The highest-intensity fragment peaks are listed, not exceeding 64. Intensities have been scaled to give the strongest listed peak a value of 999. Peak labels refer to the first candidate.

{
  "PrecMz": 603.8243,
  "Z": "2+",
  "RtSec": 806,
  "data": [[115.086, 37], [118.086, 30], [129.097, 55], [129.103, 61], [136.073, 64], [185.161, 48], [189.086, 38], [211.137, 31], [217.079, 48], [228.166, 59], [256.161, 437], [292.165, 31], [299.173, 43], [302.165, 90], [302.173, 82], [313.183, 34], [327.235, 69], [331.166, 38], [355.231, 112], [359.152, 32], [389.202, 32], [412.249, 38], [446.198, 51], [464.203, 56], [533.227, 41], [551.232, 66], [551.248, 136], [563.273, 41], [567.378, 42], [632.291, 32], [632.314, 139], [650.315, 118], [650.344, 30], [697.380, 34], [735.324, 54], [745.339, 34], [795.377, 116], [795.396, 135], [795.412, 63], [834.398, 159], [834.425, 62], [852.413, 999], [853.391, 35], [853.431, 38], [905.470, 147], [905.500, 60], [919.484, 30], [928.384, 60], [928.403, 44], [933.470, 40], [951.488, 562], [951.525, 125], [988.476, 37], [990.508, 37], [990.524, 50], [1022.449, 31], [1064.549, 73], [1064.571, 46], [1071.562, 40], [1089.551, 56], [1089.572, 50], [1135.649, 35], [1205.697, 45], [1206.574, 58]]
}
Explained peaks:
* 115.09 = a(2)
* 118.09 = y(1)
* 136.07 = imm. Y
* 256.16 = b(3)
* 292.17 = int(YK)
* 302.17 = y(3)
* 355.23 = b(4)
* 389.20 = y(4)
* 412.25 = b(5)
* 632.31 = y(6)
* 795.40 = y(7)
* 834.40 = y(8)-H2O
* 852.41 = y(8)
* 905.47 = b(9)
* 933.47 = y(9)-H2O
* 951.49 = y(9)
* 1064.57 = y(10)
* 1071.56 = b(11)-H2O
* 1089.55 = b(11)
ID: AAIVGYKDSPSV
Confidence: firm, 99%
PTMs: none
Elemental formula: C54H87N13O18
Share of listed intensity explained: 57%
Cleavages seen: 8 of 11
Source protein: Profilin-1 (PFN1, P07737)
Location: 20-31
Species: Homo sapiens
Order not fixed by the main ion series: K7-D8, P10-S11

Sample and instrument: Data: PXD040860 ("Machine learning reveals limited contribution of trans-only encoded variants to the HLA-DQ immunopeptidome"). Sample: Homo sapiens. Recorded for this sample: run type: fraction series; strain: IHW09084; material: HLA-homozygous B lymphoblastoid cells; medium: RPMI with 15% fetal bovine serum and sodium pyruvate; extract: HLA-DQ-bound peptides (SPVL3 antibody affinity eluate); fraction: RP-HPLC fraction 18. No digest: the peptides were measured without adding a protease. Run on TripleTOF 5600.